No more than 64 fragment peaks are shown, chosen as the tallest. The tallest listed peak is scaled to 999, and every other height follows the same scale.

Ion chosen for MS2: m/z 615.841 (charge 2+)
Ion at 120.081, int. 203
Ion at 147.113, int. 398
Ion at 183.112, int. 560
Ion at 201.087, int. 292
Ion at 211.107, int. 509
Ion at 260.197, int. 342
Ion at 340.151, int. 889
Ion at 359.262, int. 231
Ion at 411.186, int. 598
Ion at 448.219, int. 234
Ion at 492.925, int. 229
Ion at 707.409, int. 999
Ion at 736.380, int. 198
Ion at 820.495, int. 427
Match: (-17.03)-QVEAINSFVLK
Match probability: 99%
Modifications: cyclisation to pyroglutamate on the N-terminus
Molecular formula: C57H91N13O17
Calculated monoisotopic mass: 1229.6656 Da
Explained intensity: 93%
Bond coverage: 7 of 10
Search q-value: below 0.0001
Species: Caenorhabditis elegans
Order not fixed by the main ion series: Q1-V2, N6-F8
Fragment ions:
Ion at 120.081, int. 203 = F immonium
Ion at 147.113, int. 398 = y_1
Ion at 183.112, int. 560 = a_2
Ion at 201.087, int. 292 = internal EA
Ion at 211.107, int. 509 = b_2
Ion at 260.197, int. 342 = y_2
Ion at 340.151, int. 889 = b_3
Ion at 359.262, int. 231 = y_3
Ion at 411.186, int. 598 = b_4
Ion at 448.219, int. 234 = internal NSFV
Ion at 492.925, int. 229 = ?
Ion at 707.409, int. 999 = y_6
Ion at 736.380, int. 198 = ?
Ion at 820.495, int. 427 = y_7

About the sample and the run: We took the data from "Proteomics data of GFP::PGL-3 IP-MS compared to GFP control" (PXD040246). This sample is of Caenorhabditis elegans origin. Sample details: material: embryos; treatment: heat stress (26 °C); extract: GFP-Trap immunoprecipitation. Protein cleavage by trypsin. Tandem mass spectra were obtained on Orbitrap Exploris 480 by means of HCD fragmentation.